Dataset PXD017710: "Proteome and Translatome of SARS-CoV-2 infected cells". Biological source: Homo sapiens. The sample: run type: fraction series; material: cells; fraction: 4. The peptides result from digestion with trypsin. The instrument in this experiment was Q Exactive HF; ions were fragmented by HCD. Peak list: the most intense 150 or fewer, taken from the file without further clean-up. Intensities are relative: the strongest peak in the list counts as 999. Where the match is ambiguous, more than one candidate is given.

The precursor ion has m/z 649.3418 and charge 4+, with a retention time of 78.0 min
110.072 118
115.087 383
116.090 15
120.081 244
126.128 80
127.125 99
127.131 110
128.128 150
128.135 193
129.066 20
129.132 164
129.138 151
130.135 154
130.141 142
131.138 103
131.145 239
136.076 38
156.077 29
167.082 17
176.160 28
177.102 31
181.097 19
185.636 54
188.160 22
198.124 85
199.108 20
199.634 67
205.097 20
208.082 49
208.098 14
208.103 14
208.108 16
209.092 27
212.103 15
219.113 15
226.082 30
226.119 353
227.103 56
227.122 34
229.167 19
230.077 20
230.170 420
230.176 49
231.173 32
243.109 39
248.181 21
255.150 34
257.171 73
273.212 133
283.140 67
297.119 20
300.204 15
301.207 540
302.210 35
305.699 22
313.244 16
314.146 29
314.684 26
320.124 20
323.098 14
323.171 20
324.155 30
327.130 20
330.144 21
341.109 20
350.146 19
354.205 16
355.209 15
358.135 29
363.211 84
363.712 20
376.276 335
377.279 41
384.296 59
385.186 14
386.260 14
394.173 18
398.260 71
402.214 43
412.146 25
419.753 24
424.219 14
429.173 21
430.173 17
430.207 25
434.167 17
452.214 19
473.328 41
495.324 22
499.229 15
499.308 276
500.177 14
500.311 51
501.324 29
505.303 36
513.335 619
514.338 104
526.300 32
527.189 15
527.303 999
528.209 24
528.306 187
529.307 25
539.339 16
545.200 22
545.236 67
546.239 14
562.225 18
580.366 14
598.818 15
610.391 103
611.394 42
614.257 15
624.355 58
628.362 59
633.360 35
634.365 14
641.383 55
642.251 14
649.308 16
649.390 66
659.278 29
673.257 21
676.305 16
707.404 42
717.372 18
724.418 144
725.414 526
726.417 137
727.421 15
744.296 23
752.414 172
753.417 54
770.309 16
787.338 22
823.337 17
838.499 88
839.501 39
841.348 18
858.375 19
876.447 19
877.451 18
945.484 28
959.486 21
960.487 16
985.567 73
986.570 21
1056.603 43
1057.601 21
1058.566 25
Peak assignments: 376.276 = y1 +K(+229.16), 513.335 = y2 +H, 257.171 = y2²⁺, 628.362 = y3 +D, 314.684 = y3²⁺, 725.414 = y4 +P, 363.211 = y4²⁺, 838.499 = y5 +L, 419.753 = y5²⁺, 985.567 = y6 +F, 1056.603 = y7 +A, 301.207 = b1 +(+229.16)-A, 398.260 = b2 +P, 527.303 = b3 +E, 624.355 = b4 +P, 752.414 = b5 +Q, 495.324 = y2-H2O, 707.404 = y4-H2O, 354.205 = y4-H2O²⁺, 273.212 = a1, 499.308 = a3, 724.418 = a5, 177.102 = internal GF-CO, 198.124 = internal PQ-CO, 199.108 = internal PE-CO, 205.097 = internal GF, 209.092 = internal PE-H2O, 219.113 = internal AF, 226.119 = internal PQ, 227.103 = internal PE, 230.077 = internal DN, 243.109 = internal NQ, 283.140 = internal PQG, 314.146 = internal NQA, 320.124 = internal GFD, 323.171 = internal PQP, 324.155 = internal PEP, 350.146 = internal PDH, 358.135 = internal DNQ, 429.173 = internal DNQA, 430.207 = internal PQGF, 434.167 = internal GFDN, 452.214 = internal PEPQ, 545.236 = internal PQGFD, 659.278 = internal PQGFDN, 110.072 = immonium H, 120.081 = immonium F, 230.170 = intact tag, 126.128 = tag reporter, 127.125 = tag reporter, 127.131 = tag reporter, 128.128 = tag reporter, 128.135 = tag reporter, 129.132 = tag reporter, 129.138 = tag reporter, 130.135 = tag reporter, 130.141 = tag reporter, 131.138 = tag reporter, 131.145 = tag reporter, 227.122 = internal PQ iso1, 231.173 = intact tag iso1, 302.210 = b1 iso1, 363.712 = y4²⁺ iso1, 377.279 = y1 iso1, 500.311 = a3 iso1, 514.338 = y2 iso1, 528.306 = b3 iso1, 529.307 = b3 iso2, 546.239 = internal PQGFD iso1, 726.417 = y4 iso1, 727.421 = y4 iso2, 753.417 = b5 iso1, 839.501 = y5 iso1, 986.570 = y6 iso1, 1057.601 = y7 iso1
First choice: (+229.16)-APEPQPQGFDNQAFLPDHK(+229.16)
Probability correct: 0.99
Formula: C112[13C]8H178N28[15N]2O34
Calculated monoisotopic mass: 2593.3331 Da
Precursor mass error: +1.9 ppm
Backbone bonds with an ion: 12 of 18
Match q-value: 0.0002
Source protein: Cadherin-related family member 5 (CDHR5, Q9HBB8)
Residues: 705-723
Taxon: Homo sapiens
Stretches of unproven order: P6-Q12